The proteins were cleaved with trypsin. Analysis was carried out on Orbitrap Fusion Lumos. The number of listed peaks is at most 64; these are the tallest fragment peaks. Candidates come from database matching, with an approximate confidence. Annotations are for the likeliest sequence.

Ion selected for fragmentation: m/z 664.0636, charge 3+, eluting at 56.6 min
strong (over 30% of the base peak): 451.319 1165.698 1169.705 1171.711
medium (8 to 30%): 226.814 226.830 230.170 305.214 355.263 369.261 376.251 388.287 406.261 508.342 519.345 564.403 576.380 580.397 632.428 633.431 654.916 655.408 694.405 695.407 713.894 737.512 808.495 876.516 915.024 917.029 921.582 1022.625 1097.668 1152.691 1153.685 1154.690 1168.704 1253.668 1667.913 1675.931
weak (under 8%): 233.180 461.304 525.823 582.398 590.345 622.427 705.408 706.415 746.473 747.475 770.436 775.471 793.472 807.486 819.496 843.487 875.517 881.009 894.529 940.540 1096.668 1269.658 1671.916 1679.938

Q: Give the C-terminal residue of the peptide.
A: K, lysine.

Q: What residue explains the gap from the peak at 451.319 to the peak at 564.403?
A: Spacing 113.084 -> leucine or isoleucine (L/I), residue mass 113.084.

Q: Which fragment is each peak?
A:
451.32 y1
1253.67 y8
305.21 tag ion
564.40 y2
713.89 b7^2+
369.26 b1^2+
737.51 b1
940.54 y5
793.47 y4
525.82 b4^2+
770.44 b8^2+
461.30 b3^2+

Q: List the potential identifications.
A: [+304.2071]-K[+304.2071]PSEFNDIK[+304.2071] (confidence 0.99)

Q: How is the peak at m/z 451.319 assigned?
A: The peak at m/z 451.319 is assigned to y1, which represents the last residue (K), charge 1+.

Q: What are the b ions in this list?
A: b1, b3, b4, b7 and b8.